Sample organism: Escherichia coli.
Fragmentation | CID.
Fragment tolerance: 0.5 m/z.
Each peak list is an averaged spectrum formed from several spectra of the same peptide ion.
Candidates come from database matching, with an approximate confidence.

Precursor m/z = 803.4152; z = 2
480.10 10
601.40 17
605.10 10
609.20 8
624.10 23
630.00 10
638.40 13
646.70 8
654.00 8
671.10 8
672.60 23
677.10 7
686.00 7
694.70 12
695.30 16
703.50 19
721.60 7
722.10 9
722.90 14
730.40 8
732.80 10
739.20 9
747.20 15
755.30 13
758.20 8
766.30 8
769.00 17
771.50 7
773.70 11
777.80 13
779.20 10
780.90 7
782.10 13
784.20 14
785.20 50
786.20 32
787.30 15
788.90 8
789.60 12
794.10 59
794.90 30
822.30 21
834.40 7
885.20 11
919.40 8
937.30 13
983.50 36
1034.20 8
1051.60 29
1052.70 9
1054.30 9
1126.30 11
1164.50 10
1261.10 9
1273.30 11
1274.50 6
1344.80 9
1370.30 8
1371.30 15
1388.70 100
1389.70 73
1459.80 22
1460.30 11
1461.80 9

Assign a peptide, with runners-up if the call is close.
ISIQLNDGREFDAK, high, 99%

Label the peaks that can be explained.
b12 (1388.70), b12 isotope (1389.70), precursor-H2O++ (794.10), y9 (1051.60), b13 (1459.80), y7 (822.30), y12++ (703.50), y8 (937.30), y10 (1164.50), y4 (480.10), y9 isotope (1052.70), y5 (609.20), y8-H2O (919.40), b13++ (730.40), b7-H2O (766.30), b12-H2O++ (686.00)

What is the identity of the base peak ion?
The signal at m/z 1388.70 is annotated b12: the first 12 residues (ISIQLNDGREFD), charge 1+.